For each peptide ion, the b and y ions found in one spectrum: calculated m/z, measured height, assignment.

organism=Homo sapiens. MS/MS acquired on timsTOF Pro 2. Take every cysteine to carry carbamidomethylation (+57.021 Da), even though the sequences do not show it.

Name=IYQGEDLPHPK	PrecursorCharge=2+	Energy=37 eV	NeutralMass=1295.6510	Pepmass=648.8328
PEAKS
244.166/51 y2
277.155/48 b2
381.224/38 y3
405.213/68 b3
462.235/42 b4
478.277/74 y4
591.277/28 b5
591.361/57 y5
706.304/48 b6
706.388/39 y6
819.388/86 b7
835.431/55 y7
892.452/100 y8
1020.511/87 y9
1053.500/40 b9
1150.553/34 b10
1183.574/31 y10
$$$$

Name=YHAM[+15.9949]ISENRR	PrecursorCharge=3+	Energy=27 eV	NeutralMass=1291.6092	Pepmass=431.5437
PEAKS
301.130/17 b2
372.167/30 b3
387.714/41 y6(2+)
445.263/27 y3
461.232/37 y7(2+)
496.751/100 y8(2+)
519.202/36 b4
574.306/17 y4
632.286/21 b5
661.338/17 y5
719.318/7 b6
774.422/19 y6
962.404/15 b8
$$$$

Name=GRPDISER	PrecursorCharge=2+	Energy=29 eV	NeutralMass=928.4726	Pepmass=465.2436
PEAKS
391.194/51 y3
504.278/62 y4
539.294/57 b5
716.357/100 y6
755.368/36 b7
$$$$

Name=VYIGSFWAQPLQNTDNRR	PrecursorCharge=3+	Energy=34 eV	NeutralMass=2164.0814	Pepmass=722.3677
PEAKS
263.139/47 b2
376.223/22 b3
433.245/44 b4
445.263/34 y3
557.292/37 y9(2+)
621.321/40 y10(2+)
656.839/43 y11(2+)
667.345/83 b6
749.879/54 y12(2+)
823.413/43 y13(2+)
853.424/42 b7
866.929/71 y14(2+)
895.440/100 y15(2+)
924.461/35 b8
951.982/30 y16(2+)
1033.514/27 y17(2+)
$$$$

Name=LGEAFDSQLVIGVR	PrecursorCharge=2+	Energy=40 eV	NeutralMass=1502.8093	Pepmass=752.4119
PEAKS
300.155/100 b3
331.209/80 y3
371.193/83 b4
444.293/89 y4
543.361/79 y5
633.288/57 b6
656.445/65 y6
720.320/58 b7
784.504/74 y7
848.378/98 b8
871.536/85 y8
986.563/62 y9
1060.531/52 b10
1133.631/67 y10
1173.615/37 b11
1204.668/63 y11
1390.733/42 y13
$$$$

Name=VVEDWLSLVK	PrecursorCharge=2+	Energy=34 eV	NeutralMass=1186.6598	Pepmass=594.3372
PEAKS
328.187/7 b3
359.265/56 y3
443.214/55 b4
446.297/35 y4
629.293/46 b5
742.377/30 b6
745.461/41 y6
860.488/100 y7
989.530/41 y8
1088.599/66 y9
$$$$

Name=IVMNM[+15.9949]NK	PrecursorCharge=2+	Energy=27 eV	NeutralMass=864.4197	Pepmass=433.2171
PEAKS
344.200/29 b3
408.191/30 y3
458.243/29 b4
522.234/73 y4
605.279/29 b5
653.275/100 y5
752.343/31 y6
$$$$

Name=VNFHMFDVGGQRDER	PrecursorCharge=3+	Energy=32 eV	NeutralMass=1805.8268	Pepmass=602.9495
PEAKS
214.119/41 b2
304.162/79 y2
352.178/64 y5(2+)
361.187/44 b3
409.199/34 y7(2+)
458.733/45 y8(2+)
498.246/20 b4
516.247/27 y9(2+)
589.781/41 y10(2+)
629.286/19 b5
655.301/35 y11(2+)
723.831/46 y12(2+)
752.344/31 b13(2+)
760.370/29 y6
776.355/24 b6
797.365/100 y13(2+)
816.865/25 b14(2+)
817.391/35 y7
854.386/54 y14(2+)
891.382/41 b7
916.460/26 y8
$$$$

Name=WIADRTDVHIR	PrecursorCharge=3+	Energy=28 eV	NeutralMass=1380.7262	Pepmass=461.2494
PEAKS
425.262/12 y3
448.757/24 y7(2+)
486.235/25 b4
506.270/49 y8(2+)
524.330/6 y4
541.789/100 y9(2+)
598.331/97 y10(2+)
604.315/16 b10(2+)
639.357/15 y5
740.405/21 y6
858.410/28 b7
$$$$

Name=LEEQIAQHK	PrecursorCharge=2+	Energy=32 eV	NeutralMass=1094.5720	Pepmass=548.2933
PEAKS
243.134/38 b2
284.172/45 y2
372.177/42 b3
412.230/36 y3
483.267/45 y4
500.235/16 b4
596.352/96 y5
613.319/57 b5
724.410/64 y6
812.415/70 b7
853.453/100 y7
949.474/6 b8
982.495/71 y8
$$$$

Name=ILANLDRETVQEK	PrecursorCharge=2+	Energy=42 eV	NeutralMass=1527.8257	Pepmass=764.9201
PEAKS
404.214/76 y3
412.255/88 b4
796.468/91 b7
925.510/100 b8
1004.501/97 y8
1026.558/54 b9
1117.585/84 y9
1125.626/28 b10
1253.685/76 b11
1302.665/42 y11
1382.727/20 b12
$$$$